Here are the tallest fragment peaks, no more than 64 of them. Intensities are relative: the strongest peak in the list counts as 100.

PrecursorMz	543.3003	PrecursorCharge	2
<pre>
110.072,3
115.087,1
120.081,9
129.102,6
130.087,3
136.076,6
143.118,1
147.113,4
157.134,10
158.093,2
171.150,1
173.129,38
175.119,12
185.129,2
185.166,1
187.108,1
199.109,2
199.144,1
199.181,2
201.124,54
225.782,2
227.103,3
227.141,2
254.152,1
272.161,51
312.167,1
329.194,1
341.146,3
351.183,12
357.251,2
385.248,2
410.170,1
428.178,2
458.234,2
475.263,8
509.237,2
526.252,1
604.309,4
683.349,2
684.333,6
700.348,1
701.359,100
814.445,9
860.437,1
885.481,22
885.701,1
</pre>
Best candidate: SLAIPENSVR 99%
Explained intensity: 87%
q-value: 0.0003
Measured neutral mass: 1084.586 Da
Identified fragments: 157.134 [int(LA-CO)] | 158.093 [y1-NH3] | 173.129 [a2] | 175.119 [y1] | 185.129 [int(LA)] | 187.108 [int(SV)] | 199.109 [int(PE-CO)] | 201.124 [b2] | 227.103 [int(PE)] | 254.152 [b3-H2O] | 272.161 [b3] | 341.146 [int(PEN)] | 351.183 [y6++] | 357.251 [a4] | 385.248 [b4] | 428.178 [int(PENS)] | 458.234 [y4-NH3] | 475.263 [y4] | 604.309 [y5] | 683.349 [y6-H2O] | 684.333 [y6-NH3] | 701.359 [y6] | 814.445 [y7] | 885.481 [y8]

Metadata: Proteolytic enzyme: trypsin. How were the ions fragmented? By HCD.